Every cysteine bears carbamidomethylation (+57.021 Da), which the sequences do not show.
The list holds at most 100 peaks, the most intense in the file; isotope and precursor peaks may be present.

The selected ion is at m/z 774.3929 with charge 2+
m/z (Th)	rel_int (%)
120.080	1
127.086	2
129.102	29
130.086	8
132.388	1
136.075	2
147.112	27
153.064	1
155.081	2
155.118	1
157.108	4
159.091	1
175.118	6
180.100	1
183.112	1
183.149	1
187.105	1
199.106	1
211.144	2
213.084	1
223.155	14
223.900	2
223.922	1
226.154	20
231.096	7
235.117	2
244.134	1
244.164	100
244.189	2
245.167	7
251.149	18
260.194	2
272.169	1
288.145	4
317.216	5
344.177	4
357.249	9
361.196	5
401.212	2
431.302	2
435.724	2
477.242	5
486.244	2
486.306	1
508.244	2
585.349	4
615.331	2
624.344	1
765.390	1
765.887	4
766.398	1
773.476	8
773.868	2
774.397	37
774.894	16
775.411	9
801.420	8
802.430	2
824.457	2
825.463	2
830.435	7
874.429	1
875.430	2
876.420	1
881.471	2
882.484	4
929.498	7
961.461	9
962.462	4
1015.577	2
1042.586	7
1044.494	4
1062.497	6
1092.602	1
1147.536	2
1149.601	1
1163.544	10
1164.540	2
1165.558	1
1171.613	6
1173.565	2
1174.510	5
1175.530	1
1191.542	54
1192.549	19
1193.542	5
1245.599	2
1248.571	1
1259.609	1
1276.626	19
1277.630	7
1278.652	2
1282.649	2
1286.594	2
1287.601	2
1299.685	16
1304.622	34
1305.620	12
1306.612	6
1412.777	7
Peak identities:
- 147.11: y1
- 244.16: y2
- 357.25: y3
- 876.42: y7
- 585.35: b5
- 801.42: b7
- 401.21: b7²⁺
- 961.46: b8
- 1062.50: b9
- 1191.54: b10
- 1304.62: b11
- 129.10: y1-H2O
- 130.09: y1-NH3
- 226.15: y2-H2O
- 1276.63: y11-H2O
- 1044.49: b9-H2O
- 1174.51: b10-NH3
- 1287.60: b11-NH3
- 1163.54: a10
- 765.39: precursor-H2O²⁺
- 765.89: precursor-NH3²⁺
- 774.40: precursor²⁺
- 183.15: internal LP-CO
- 211.14: internal LP
- 231.10: internal TE
- 344.18: internal TEL
- 120.08: F immonium
- 245.17: y2+i
- 774.89: precursor²⁺+i
- 802.43: b7+i
- 962.46: b8+i
- 1164.54: a10+i
- 1192.55: b10+i
- 1193.54: b10+2i
- 1277.63: y11-H2O+i
- 1305.62: b11+i
- 1306.61: b11+2i
Top candidate: RPFLASECTELPK (prob. 0.99)
Modified residues: only the fixed ones
Chemical formula: C68H110N18O21S
Monoisotopic mass: 1546.7814 Da
Error: -6.5 ppm
Intensity explained: 70%

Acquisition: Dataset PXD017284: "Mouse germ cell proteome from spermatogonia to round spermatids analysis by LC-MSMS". Taxonomy: Mus musculus. Recorded for this sample: material: male germ cells; fraction: fraction 2. The proteins had been digested by trypsin. The mass spectrometer used was Q Exactive HF, with HCD as the fragmentation method.